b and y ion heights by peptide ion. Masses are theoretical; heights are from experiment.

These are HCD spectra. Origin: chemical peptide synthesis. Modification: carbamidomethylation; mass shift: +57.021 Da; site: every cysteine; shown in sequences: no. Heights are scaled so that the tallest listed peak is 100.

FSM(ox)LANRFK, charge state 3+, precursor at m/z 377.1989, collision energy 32
147.113,24 = y(1)
235.108,7 = b(2)
282.666,3 = y(4)++
294.181,7 = y(2)
318.185,9 = y(5)++
374.727,19 = y(6)++
382.143,2 = b(3)
448.245,7 = y(7)++
450.282,6 = y(3)
491.761,8 = y(8)++
564.325,42 = y(4)
635.362,100 = y(5)
748.446,86 = y(6)
836.408,2 = b(7)

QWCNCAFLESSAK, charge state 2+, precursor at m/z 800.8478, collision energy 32
147.113,41 = y(1)
218.150,26 = y(2)
305.182,40 = y(3)
392.214,100 = y(4)
475.176,10 = b(3)
521.257,86 = y(5)
589.219,10 = b(4)
634.341,83 = y(6)
781.409,77 = y(7)
852.446,69 = y(8)
1012.477,65 = y(9)
1126.520,75 = y(10)
1286.550,98 = y(11)

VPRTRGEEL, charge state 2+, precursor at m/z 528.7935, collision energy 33
132.102,32 = y(1)
197.128,13 = b(2)
305.693,34 = b(5)++
353.230,10 = b(3)
398.725,51 = b(7)++
430.733,19 = y(7)++
463.246,100 = b(8)++
479.259,89 = y(8)++
704.357,36 = y(6)

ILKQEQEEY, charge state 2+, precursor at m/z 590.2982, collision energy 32
182.081,100 = y(1)
227.175,30 = b(2)
311.124,6 = y(2)
355.270,3 = b(3)
370.719,5 = b(6)++
435.240,6 = b(7)++
483.329,20 = b(4)
499.761,3 = b(8)++
568.225,4 = y(4)
612.372,17 = b(5)
740.430,13 = b(6)
825.326,2 = y(6)
869.473,21 = b(7)
953.421,78 = y(7)
998.515,13 = b(8)
1066.505,27 = y(8)